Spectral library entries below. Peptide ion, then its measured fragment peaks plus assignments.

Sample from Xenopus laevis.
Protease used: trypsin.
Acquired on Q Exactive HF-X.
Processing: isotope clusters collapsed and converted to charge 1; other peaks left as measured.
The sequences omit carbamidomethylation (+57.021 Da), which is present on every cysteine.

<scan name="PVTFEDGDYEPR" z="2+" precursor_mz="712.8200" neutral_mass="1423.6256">
<peaks>
  <peak mz="649.275" intensity="100"/>
  <peak mz="1228.509" intensity="53" label="y10"/>
  <peak mz="169.133" intensity="51" label="a2"/>
  <peak mz="1423.728" intensity="45"/>
  <peak mz="272.171" intensity="27" label="y2"/>
  <peak mz="197.128" intensity="25" label="b2"/>
  <peak mz="129.102" intensity="25"/>
  <peak mz="564.276" intensity="23" label="y4"/>
  <peak mz="1197.539" intensity="20"/>
  <peak mz="736.325" intensity="20" label="y6"/>
  <peak mz="694.355" intensity="20"/>
  <peak mz="1067.497" intensity="19"/>
  <peak mz="1127.463" intensity="18" label="y9"/>
  <peak mz="851.350" intensity="17" label="y7"/>
  <peak mz="980.394" intensity="16" label="y8"/>
  <peak mz="676.380" intensity="16"/>
  <peak mz="199.180" intensity="15"/>
  <peak mz="320.160" intensity="14"/>
  <peak mz="1310.594" intensity="14"/>
  <peak mz="298.175" intensity="12" label="b3"/>
  <peak mz="230.149" intensity="12"/>
  <peak mz="136.075" intensity="11" label="immonium Y"/>
  <peak mz="684.369" intensity="11"/>
  <peak mz="175.119" intensity="10" label="y1"/>
  <peak mz="1327.578" intensity="9" label="y11"/>
  <peak mz="421.208" intensity="8"/>
  <peak mz="448.254" intensity="8"/>
  <peak mz="227.175" intensity="7"/>
  <peak mz="173.128" intensity="7"/>
  <peak mz="1246.597" intensity="7"/>
  <peak mz="301.645" intensity="7"/>
  <peak mz="1282.600" intensity="7"/>
  <peak mz="566.260" intensity="7"/>
  <peak mz="549.303" intensity="6"/>
  <peak mz="1359.678" intensity="6"/>
  <peak mz="375.201" intensity="6"/>
  <peak mz="201.123" intensity="6"/>
  <peak mz="393.212" intensity="5"/>
  <peak mz="221.128" intensity="5"/>
  <peak mz="610.314" intensity="5"/>
  <peak mz="120.081" intensity="5" label="immonium F"/>
  <peak mz="265.117" intensity="5"/>
  <peak mz="403.198" intensity="5"/>
  <peak mz="1100.457" intensity="5"/>
  <peak mz="556.275" intensity="5" label="b5-H2O"/>
  <peak mz="110.071" intensity="5"/>
  <peak mz="838.407" intensity="4"/>
  <peak mz="837.408" intensity="4"/>
  <peak mz="1197.514" intensity="4"/>
  <peak mz="531.291" intensity="4"/>
  <peak mz="221.092" intensity="4"/>
  <peak mz="280.165" intensity="4" label="b3-H2O"/>
  <peak mz="249.123" intensity="4"/>
  <peak mz="967.454" intensity="4"/>
  <peak mz="255.144" intensity="4" label="y2-NH3"/>
  <peak mz="622.250" intensity="4"/>
  <peak mz="101.071" intensity="4"/>
  <peak mz="455.229" intensity="4"/>
  <peak mz="483.221" intensity="3"/>
  <peak mz="667.339" intensity="3"/>
  <peak mz="147.112" intensity="3"/>
  <peak mz="1179.537" intensity="3"/>
  <peak mz="613.299" intensity="3"/>
  <peak mz="1395.685" intensity="3"/>
</peaks>
</scan>
Chance of being right: 99%